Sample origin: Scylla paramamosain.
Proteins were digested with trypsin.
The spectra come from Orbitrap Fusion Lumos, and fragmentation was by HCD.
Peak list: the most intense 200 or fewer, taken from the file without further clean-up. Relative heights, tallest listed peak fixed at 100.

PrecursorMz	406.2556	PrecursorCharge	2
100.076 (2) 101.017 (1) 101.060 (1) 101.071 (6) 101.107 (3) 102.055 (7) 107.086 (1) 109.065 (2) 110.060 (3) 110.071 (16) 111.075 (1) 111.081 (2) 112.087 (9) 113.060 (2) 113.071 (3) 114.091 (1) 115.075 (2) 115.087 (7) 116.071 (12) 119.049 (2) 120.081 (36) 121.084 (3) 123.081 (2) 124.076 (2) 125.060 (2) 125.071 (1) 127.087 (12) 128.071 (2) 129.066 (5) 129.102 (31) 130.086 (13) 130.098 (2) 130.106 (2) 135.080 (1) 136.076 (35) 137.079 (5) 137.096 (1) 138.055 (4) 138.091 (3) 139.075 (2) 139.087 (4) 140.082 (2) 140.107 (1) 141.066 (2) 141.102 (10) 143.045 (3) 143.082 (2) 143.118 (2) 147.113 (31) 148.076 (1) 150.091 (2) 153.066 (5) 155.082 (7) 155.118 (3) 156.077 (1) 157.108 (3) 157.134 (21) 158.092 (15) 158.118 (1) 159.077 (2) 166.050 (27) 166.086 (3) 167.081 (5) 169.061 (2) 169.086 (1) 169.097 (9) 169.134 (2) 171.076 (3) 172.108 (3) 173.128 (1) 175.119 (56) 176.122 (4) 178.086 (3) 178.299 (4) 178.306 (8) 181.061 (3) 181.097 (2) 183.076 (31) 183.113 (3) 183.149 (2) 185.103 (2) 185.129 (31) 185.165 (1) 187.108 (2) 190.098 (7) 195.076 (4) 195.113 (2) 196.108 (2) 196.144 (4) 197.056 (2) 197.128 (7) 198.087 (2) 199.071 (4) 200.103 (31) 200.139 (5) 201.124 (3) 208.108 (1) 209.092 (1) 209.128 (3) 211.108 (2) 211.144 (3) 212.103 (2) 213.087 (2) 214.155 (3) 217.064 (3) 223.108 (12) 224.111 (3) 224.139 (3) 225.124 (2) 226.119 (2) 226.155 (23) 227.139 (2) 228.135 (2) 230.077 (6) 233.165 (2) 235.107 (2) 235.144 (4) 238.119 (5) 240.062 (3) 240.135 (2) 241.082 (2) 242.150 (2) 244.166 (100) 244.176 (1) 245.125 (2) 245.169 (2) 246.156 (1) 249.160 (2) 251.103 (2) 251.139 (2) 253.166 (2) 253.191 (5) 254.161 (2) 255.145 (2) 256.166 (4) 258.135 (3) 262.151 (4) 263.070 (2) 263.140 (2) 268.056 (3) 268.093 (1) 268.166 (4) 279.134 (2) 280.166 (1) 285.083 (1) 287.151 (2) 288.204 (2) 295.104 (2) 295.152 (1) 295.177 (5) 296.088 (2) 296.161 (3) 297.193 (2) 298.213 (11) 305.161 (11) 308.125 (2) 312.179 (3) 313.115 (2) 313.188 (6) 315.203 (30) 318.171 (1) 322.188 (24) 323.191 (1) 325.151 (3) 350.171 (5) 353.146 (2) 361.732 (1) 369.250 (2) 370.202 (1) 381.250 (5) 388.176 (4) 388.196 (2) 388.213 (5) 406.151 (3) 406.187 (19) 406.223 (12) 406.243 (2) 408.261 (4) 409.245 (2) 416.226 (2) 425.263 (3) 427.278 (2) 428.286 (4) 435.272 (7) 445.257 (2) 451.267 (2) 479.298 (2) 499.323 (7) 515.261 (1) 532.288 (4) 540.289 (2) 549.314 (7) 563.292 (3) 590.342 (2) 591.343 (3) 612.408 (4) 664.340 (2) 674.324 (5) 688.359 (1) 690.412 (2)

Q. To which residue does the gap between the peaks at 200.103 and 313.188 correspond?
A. The residue mass of leucine or isoleucine (L/I) is 113.084, which matches the gap of 113.085.

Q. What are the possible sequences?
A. AQLAIAPK (prob. 0.99)

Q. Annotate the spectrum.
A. [(147.113, "y1"), (244.166, "y2"), (315.203, "y3"), (428.286, "y4"), (499.323, "y5"), (612.408, "y6"), (200.103, "b2"), (313.188, "b3"), (129.102, "y1-H2O"), (130.086, "y1-NH3"), (226.155, "y2-H2O"), (227.139, "y2-NH3"), (297.193, "y3-H2O"), (183.076, "b2-NH3"), (295.177, "b3-H2O"), (296.161, "b3-NH3"), (479.298, "b5-H2O"), (172.108, "a2"), (256.166, "int AIA"), (298.213, "int LAI"), (369.250, "int LAIA"), (101.071, "Q immonium"), (101.107, "K immonium"), (130.106, "y1-H2O iso1"), (245.169, "y2 iso1")]

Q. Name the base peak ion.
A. mz=244.166; ion=y2; description=the last 2 residues (PK), charge 1+

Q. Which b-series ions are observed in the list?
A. b2 and b3.

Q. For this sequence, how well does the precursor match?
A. The mass error is +0.4 ppm, as the calculated m/z is 406.2554.

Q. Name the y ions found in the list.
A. y1, y2, y3, y4, y5 and y6.